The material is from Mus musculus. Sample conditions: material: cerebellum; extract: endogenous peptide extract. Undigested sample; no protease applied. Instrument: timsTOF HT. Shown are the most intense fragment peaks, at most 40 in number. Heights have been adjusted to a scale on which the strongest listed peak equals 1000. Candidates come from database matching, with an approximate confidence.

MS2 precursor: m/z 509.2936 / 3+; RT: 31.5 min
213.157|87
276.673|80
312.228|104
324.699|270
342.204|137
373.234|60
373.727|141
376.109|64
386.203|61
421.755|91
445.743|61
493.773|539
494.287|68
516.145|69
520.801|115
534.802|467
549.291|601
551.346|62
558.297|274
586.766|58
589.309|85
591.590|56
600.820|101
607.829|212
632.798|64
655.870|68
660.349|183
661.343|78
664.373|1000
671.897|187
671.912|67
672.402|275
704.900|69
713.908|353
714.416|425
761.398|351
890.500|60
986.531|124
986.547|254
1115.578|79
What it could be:
* VVLVEPKTAWRLD [0.99]
PTMs: none
Chemical formula: C71H116N18O19
Error: -4.9 ppm
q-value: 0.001
Protein match: 2',3'-cyclic-nucleotide 3'-phosphodiesterase (Cnp, P16330)
Position in protein: 144-156
Measured neutral mass: 1524.859 Da
Order taken from the database: P6-K7, W10-D13
Fragment matches: {"664.373": "y11++", "549.291": "y9-H2O++", "493.773": "y8++", "714.416": "y12++ iso1", "713.908": "y12++", "761.398": "y6", "558.297": "y9++", "986.547": "y8", "607.829": "y10++", "660.349": "y5", "342.204": "int LVE", "312.228": "b3", "589.309": "y4", "1115.578": "y9", "704.900": "y12-H2O++", "386.203": "y3-NH3"}